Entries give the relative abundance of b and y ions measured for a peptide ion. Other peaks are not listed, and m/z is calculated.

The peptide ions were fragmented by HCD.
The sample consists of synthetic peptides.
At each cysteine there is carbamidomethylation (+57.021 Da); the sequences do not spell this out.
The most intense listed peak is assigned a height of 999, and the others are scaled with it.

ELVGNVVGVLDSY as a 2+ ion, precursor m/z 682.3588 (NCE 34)
182.081 | 999 <y1>
243.134 | 193 <b2>
269.113 | 912 <y2>
342.202 | 143 <b3>
384.140 | 92 <y3>
399.224 | 64 <b4>
497.224 | 94 <y4>
513.267 | 105 <b5>
612.335 | 236 <b6>
711.404 | 65 <b7>
752.383 | 65 <y7>
768.425 | 151 <b8>
851.451 | 28 <y8>
867.493 | 99 <b9>
1182.636 | 13 <b12>

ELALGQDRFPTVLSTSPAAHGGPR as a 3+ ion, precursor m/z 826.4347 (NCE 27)
175.119 | 15 <y1>
243.134 | 152 <b2>
262.140 | 21 <y5^2+>
297.659 | 17 <y6^2+>
314.171 | 228 <b3>
329.193 | 11 <y3>
381.704 | 328 <y8^2+>
386.215 | 78 <y4>
425.220 | 153 <y9^2+>
427.255 | 41 <b4>
475.744 | 68 <y10^2+>
484.277 | 16 <b5>
519.260 | 127 <y11^2+>
523.274 | 76 <y5>
564.296 | 20 <b10^2+>
575.802 | 122 <y12^2+>
594.311 | 52 <y6>
612.335 | 17 <b6>
614.820 | 129 <b11^2+>
625.336 | 23 <y13^2+>
664.354 | 211 <b12^2+>
665.348 | 100 <y7>
720.896 | 107 <b13^2+>
724.386 | 27 <y15^2+>
727.362 | 18 <b7>
762.401 | 999 <y8>
764.412 | 100 <b14^2+>
797.920 | 32 <y16^2+>
849.433 | 406 <y9>
858.452 | 19 <b16^2+>
875.971 | 32 <y17^2+>
883.463 | 28 <b8>
933.484 | 49 <y18^2+>
950.480 | 238 <y10>
997.514 | 48 <y19^2+>
1026.025 | 279 <y20^2+>
1030.532 | 99 <b9>
1037.512 | 423 <y11>
1046.545 | 23 <b20^2+>
1082.567 | 122 <y21^2+>
1118.085 | 160 <y22^2+>
1150.596 | 130 <y12>
1228.632 | 66 <b11>
1249.665 | 23 <y13>
1327.700 | 108 <b12>
1440.785 | 50 <b13>
1527.817 | 19 <b14>
1715.896 | 28 <b16>

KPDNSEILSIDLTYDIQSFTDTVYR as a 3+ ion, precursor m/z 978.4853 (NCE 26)
175.119 | 173 <y1>
338.182 | 272 <y2>
437.251 | 86 <y3>
538.298 | 210 <y4>
606.809 | 211 <b11^2+>
653.325 | 152 <y5>
663.351 | 68 <b12^2+>
671.299 | 105 <b6>
713.875 | 271 <b13^2+>
754.357 | 470 <y12^2+>
754.373 | 470 <y6>
784.384 | 288 <b7>
852.920 | 183 <b15^2+>
897.468 | 341 <b8>
901.441 | 420 <y7>
909.462 | 97 <b16^2+>
984.500 | 267 <b9>
988.473 | 999 <y8>
1097.584 | 290 <b10>
1116.532 | 777 <y9>
1212.611 | 311 <b11>
1229.616 | 304 <y10>
1325.695 | 163 <b12>
1344.643 | 355 <y11>
1426.742 | 165 <b13>
1507.706 | 194 <y12>
1608.754 | 98 <y13>
1704.833 | 106 <b15>

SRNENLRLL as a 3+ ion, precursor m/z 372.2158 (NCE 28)
132.102 | 362 <y1>
179.595 | 15 <b3^2+>
244.117 | 43 <b4^2+>
244.140 | 259 <b2>
245.186 | 130 <y2>
257.689 | 26 <y4^2+>
301.138 | 29 <b5^2+>
357.680 | 13 <b6^2+>
358.183 | 656 <b3>
401.287 | 999 <y3>
435.731 | 496 <b7^2+>
487.226 | 629 <b4>
492.273 | 66 <b8^2+>
514.304 | 66 <y8^2+>
514.371 | 968 <y4>
601.269 | 405 <b5>
628.414 | 302 <y5>
714.353 | 52 <b6>
757.457 | 9 <y6>

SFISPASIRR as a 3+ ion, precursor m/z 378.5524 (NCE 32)
166.114 | 2 <y2^2+>
175.119 | 238 <y1>
222.656 | 3 <y3^2+>
235.108 | 142 <b2>
266.172 | 23 <y4^2+>
301.690 | 33 <y5^2+>
331.220 | 14 <y2>
348.192 | 8 <b3>
350.217 | 941 <y6^2+>
393.733 | 999 <y7^2+>
444.304 | 16 <y3>
450.275 | 582 <y8^2+>
523.809 | 35 <y9^2+>
531.336 | 63 <y4>
602.373 | 71 <y5>
699.426 | 105 <y6>
786.458 | 40 <y7>

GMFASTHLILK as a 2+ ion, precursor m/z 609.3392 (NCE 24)
147.113 | 156 <y1>
189.069 | 153 <b2>
260.197 | 199 <y2>
336.138 | 289 <b3>
373.281 | 79 <y3>
406.255 | 35 <y7^2+>
407.175 | 109 <b4>
441.774 | 147 <y8^2+>
479.744 | 9 <b9^2+>
486.365 | 65 <y4>
494.207 | 38 <b5>
515.308 | 999 <y9^2+>
536.286 | 8 <b10^2+>
580.828 | 92 <y10^2+>
595.254 | 9 <b6>
623.424 | 112 <y5>
724.472 | 157 <y6>
732.313 | 44 <b7>
811.504 | 473 <y7>
845.397 | 99 <b8>
882.541 | 430 <y8>
958.482 | 197 <b9>
1029.609 | 300 <y9>
1071.566 | 159 <b10>

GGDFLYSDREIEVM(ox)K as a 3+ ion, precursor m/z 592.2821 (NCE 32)
115.050 | 140 <b2>
147.113 | 197 <y1>
230.077 | 367 <b3>
294.148 | 188 <y2>
377.146 | 76 <b4>
393.217 | 103 <y3>
460.747 | 55 <y7^2+>
490.230 | 52 <b5>
518.261 | 23 <y8^2+>
522.259 | 27 <y4>
561.777 | 296 <y9^2+>
643.308 | 999 <y10^2+>
699.850 | 578 <y11^2+>
773.385 | 203 <y12^2+>
830.898 | 81 <y13^2+>
920.487 | 19 <y7>
1122.546 | 23 <y9>

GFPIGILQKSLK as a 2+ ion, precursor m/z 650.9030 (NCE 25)
147.113 | 23 <y1>
205.097 | 18 <b2>
260.197 | 4 <y2>
302.150 | 47 <b3>
347.229 | 19 <y3>
415.234 | 13 <b4>
443.790 | 5 <y8^2+>
472.255 | 11 <b5>
475.324 | 10 <y4>
500.332 | 4 <y9^2+>
548.858 | 999 <y10^2+>
585.340 | 25 <b6>
603.382 | 20 <y5>
622.392 | 17 <y11^2+>
698.424 | 5 <b7>
716.466 | 53 <y6>
826.482 | 5 <b8>
829.551 | 23 <y7>
886.572 | 134 <y8>
954.577 | 5 <b9>
999.656 | 35 <y9>
1096.709 | 66 <y10>
1154.693 | 17 <b11>

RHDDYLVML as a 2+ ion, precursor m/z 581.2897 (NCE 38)
132.102 | 85 <y1>
262.614 | 95 <b4^2+>
263.142 | 263 <y2>
294.167 | 40 <b2>
344.146 | 105 <b5^2+>
400.688 | 24 <b6^2+>
409.194 | 140 <b3>
524.221 | 696 <b4>
687.284 | 821 <b5>
800.369 | 999 <b6>
899.437 | 437 <b7>
1030.477 | 28 <b8>